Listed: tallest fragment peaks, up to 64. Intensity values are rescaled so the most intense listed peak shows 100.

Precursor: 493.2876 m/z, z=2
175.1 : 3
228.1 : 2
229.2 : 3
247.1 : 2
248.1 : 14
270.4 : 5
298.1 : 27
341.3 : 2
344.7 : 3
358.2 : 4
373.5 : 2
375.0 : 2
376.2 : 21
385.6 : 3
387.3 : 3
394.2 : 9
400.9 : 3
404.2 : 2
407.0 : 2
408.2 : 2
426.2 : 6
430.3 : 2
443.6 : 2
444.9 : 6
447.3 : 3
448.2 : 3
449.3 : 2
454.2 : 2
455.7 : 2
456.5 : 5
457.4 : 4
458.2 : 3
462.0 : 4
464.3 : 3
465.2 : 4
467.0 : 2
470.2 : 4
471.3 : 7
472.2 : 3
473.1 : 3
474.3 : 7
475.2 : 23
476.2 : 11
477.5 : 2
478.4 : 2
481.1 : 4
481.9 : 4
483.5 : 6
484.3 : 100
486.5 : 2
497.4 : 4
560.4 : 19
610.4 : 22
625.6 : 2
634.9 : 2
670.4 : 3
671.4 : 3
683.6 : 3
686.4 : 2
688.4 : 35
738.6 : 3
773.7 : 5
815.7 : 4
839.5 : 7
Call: (fo)-GLVQALQTK 0.90
Elemental formula: C43H76N12O14
Calculated mass: 984.5604 Da
Precursor mass error: +0.3 ppm
Bond coverage: 6 of 8
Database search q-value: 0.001
Observed mass: 984.561 Da
Peak identities:
175.1 : 3 ?
228.1 : 2 ?
229.2 : 3 ?
247.1 : 2 ?
248.1 : 14 y2
270.4 : 5 ?
298.1 : 27 b3
341.3 : 2 ?
344.7 : 3 ?
358.2 : 4 y3-18
373.5 : 2 ?
375.0 : 2 ?
376.2 : 21 y3
385.6 : 3 ?
387.3 : 3 ?
394.2 : 9 y7^2+
400.9 : 3 ?
404.2 : 2 ?
407.0 : 2 ?
408.2 : 2 ?
426.2 : 6 b4
430.3 : 2 ?
443.6 : 2 ?
444.9 : 6 ?
447.3 : 3 ?
448.2 : 3 ?
449.3 : 2 ?
454.2 : 2 ?
455.7 : 2 ?
456.5 : 5 ?
457.4 : 4 ?
458.2 : 3 ?
462.0 : 4 ?
464.3 : 3 ?
465.2 : 4 ?
467.0 : 2 ?
470.2 : 4 ?
471.3 : 7 y4-18
472.2 : 3 ?
473.1 : 3 ?
474.3 : 7 ?
475.2 : 23 ?
476.2 : 11 ?
477.5 : 2 ?
478.4 : 2 ?
481.1 : 4 ?
481.9 : 4 ?
483.5 : 6 ?
484.3 : 100 precursor-18^2+
486.5 : 2 ?
497.4 : 4 ?
560.4 : 19 y5
610.4 : 22 b6
625.6 : 2 ?
634.9 : 2 ?
670.4 : 3 y6-18
671.4 : 3 y6-17
683.6 : 3 ?
686.4 : 2 ?
688.4 : 35 y6
738.6 : 3 ?
773.7 : 5 ?
815.7 : 4 ?
839.5 : 7 b8

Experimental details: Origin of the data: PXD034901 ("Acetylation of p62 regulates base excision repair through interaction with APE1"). The sample derives from Homo sapiens. The sample: material: cells; genotype: Flag-p62 K264Q (acetylation-mimic) expression; treatment: pull-down bait Flag-p62-K264Q; extract: Flag-M2 affinity purification. The digestion used trypsin. Acquired on LTQ Orbitrap Elite with CID. Fragments were measured at unit resolution, so match them within 0.5 m/z.